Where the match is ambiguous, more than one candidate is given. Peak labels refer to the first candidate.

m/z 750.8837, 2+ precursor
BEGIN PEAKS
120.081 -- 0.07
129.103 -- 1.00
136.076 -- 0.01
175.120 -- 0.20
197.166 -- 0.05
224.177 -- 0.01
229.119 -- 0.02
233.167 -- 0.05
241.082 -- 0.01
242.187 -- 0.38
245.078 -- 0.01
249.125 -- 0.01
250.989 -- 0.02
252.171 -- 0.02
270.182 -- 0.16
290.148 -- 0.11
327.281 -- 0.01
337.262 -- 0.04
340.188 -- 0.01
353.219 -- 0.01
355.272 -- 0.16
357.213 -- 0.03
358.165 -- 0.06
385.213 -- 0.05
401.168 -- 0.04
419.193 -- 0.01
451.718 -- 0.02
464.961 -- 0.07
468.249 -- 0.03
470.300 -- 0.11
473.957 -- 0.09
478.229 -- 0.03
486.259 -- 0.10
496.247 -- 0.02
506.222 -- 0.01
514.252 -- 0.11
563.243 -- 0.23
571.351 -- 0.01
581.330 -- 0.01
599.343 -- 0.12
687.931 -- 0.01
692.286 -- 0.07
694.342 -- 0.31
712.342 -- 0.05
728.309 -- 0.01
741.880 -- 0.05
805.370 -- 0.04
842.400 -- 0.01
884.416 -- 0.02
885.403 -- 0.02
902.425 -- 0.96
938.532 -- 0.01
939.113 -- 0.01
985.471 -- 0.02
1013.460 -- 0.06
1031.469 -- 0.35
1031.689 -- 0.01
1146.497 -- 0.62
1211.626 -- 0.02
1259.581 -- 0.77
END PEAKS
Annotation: {"y1 +R": 175.120, "y2 +D": 290.148, "y3 +E": 419.193, "y4 +S": 506.222, "y5 +G": 563.243, "y6 +E": 692.286, "y7 +L": 805.370, "y8 +P": 902.425, "y8++": 451.718, "y9 +E": 1031.469, "y10 +D": 1146.497, "y11 +I": 1259.581, "y12++ +K": 694.342, "b2 +IK": 242.187, "b3 +I": 355.272, "b4 +D": 470.300, "b5 +E": 599.343, "b8 +PLE": 938.532, "b11 +GSE": 1211.626, "y8-H2O": 884.416, "y8-NH3": 885.403, "y9-H2O": 1013.460, "b2-H2O": 224.177, "b3-H2O": 337.262, "b5-H2O": 581.330, "b6-NH3++": 340.188, "a3": 327.281, "a5": 571.351, "p-H2O++": 741.880, "int. ID": 229.119, "int. DE": 245.078, "int. KID": 357.213, "int. IDE": 358.165, "int. KIDE": 486.259}
Best hit: IKIDEPLEGSEDR, confident
Modifications: none; Precursor error: +4.1 ppm; Explained intensity: 71%; Bond coverage: 12 of 12; From protein: Heterogeneous nuclear ribonucleoprotein K (HNRNPK, P61978); Position in protein: 421-433; Organism: Homo sapiens

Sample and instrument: Source organism: Homo sapiens. The method of fragmentation was HCD.